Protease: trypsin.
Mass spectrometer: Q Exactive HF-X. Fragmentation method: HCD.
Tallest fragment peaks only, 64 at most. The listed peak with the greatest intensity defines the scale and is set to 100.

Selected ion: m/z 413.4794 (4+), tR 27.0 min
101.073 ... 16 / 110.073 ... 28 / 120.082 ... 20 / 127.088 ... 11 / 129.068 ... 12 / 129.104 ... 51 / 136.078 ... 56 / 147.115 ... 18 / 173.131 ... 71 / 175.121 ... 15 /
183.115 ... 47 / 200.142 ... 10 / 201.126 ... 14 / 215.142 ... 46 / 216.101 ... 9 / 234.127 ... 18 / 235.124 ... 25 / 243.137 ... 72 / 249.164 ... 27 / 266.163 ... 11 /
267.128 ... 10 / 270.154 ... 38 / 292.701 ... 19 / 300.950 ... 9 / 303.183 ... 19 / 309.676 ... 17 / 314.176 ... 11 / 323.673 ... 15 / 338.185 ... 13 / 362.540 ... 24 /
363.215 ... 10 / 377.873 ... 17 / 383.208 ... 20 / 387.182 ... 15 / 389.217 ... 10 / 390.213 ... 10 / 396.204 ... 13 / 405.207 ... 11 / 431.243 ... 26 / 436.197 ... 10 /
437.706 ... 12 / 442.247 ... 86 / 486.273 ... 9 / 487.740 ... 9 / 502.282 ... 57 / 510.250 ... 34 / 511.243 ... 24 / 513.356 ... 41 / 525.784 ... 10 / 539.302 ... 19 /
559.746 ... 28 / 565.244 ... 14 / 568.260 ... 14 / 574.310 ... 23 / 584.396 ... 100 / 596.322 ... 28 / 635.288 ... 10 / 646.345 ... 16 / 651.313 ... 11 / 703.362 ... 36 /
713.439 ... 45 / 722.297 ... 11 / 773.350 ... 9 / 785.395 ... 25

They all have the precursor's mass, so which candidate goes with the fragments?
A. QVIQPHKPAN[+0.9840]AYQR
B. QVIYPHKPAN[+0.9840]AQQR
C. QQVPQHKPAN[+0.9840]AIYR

B, i.e. QVIYPHKPAN[+0.9840]AQQR. Looking at matched b and y ions, we get 2 for A, 8 for B and 2 for C.

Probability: 95%
Matched peaks:
101.073  a1
110.073  imm H
136.078  imm Y
175.121  y1
200.142  a2
303.183  y2
383.208  y10(3+)
431.243  y3
486.273  b4-H2O
502.282  y4
525.784  y9(2+)
574.310  y10(2+)
785.395  y7